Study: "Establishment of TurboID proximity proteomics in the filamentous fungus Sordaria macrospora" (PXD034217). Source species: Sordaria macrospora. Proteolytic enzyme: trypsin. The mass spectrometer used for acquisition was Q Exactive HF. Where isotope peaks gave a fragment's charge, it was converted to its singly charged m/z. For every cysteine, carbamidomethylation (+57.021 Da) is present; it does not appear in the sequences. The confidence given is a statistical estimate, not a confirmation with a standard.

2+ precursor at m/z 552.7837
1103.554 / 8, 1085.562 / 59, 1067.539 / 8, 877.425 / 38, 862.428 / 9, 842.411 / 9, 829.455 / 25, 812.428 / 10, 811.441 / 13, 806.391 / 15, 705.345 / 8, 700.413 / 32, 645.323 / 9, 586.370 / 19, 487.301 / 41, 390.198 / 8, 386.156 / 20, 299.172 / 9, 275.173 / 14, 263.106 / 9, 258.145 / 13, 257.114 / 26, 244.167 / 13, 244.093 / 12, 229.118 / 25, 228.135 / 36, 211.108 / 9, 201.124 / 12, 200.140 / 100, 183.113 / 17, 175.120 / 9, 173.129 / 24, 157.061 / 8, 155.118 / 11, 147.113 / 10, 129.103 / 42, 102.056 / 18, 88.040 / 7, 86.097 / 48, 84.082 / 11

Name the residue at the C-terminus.
Lysine, i.e. K.

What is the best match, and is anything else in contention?
NIATSDLDQK, high, 90%

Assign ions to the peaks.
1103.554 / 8 ?, 1085.562 / 59 ?, 1067.539 / 8 ?, 877.425 / 38 y8, 862.428 / 9 ?, 842.411 / 9 ?, 829.455 / 25 ?, 812.428 / 10 ?, 811.441 / 13 ?, 806.391 / 15 y7, 705.345 / 8 y6, 700.413 / 32 ?, 645.323 / 9 ?, 586.370 / 19 ?, 487.301 / 41 ?, 390.198 / 8 y3, 386.156 / 20 ?, 299.172 / 9 b3, 275.173 / 14 y2, 263.106 / 9 ?, 258.145 / 13 y2-NH3, 257.114 / 26 ?, 244.167 / 13 ?, 244.093 / 12 ?, 229.118 / 25 ?, 228.135 / 36 b2, 211.108 / 9 b2-NH3, 201.124 / 12 ?, 200.140 / 100 a2, 183.113 / 17 ?, 175.120 / 9 ?, 173.129 / 24 ?, 157.061 / 8 ?, 155.118 / 11 ?, 147.113 / 10 y1, 129.103 / 42 y1-H2O, 102.056 / 18 ?, 88.040 / 7 immonium D, 86.097 / 48 immonium L/I, 84.082 / 11 immonium K-NH3